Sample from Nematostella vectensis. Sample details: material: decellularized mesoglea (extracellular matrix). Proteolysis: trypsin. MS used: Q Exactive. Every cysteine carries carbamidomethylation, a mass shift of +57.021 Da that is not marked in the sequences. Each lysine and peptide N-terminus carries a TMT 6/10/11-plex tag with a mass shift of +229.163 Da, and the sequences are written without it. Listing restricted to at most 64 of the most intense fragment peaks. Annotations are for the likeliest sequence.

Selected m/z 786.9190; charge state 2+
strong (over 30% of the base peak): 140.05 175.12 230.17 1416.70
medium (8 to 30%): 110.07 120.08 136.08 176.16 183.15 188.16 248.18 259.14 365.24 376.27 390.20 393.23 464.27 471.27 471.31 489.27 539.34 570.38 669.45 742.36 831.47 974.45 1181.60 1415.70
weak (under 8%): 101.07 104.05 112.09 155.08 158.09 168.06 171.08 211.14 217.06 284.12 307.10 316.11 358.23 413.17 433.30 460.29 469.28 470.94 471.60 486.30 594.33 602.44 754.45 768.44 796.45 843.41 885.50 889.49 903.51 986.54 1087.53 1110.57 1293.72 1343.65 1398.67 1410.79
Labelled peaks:
y1 175.12
y4 486.30
y7 831.47
b1 393.23
b2 464.27
b4 742.36
b5 843.41
b6 974.45
b7 1087.53
y1-NH3 158.09
y2-NH3 259.14
y4-NH3 469.28
a1 365.24
imm M 104.05
imm R-NH3 112.09
imm Y 136.08
intact tag 230.17
Ranked matches:
- YAYDTMLPITR (confident, 99%)
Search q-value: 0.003
Protein match: Proteasome subunit alpha type (NEMVEDRAFT_v1g10968, A7SI51)
Residues whose order the peaks leave open: Y3-D4, P8-T10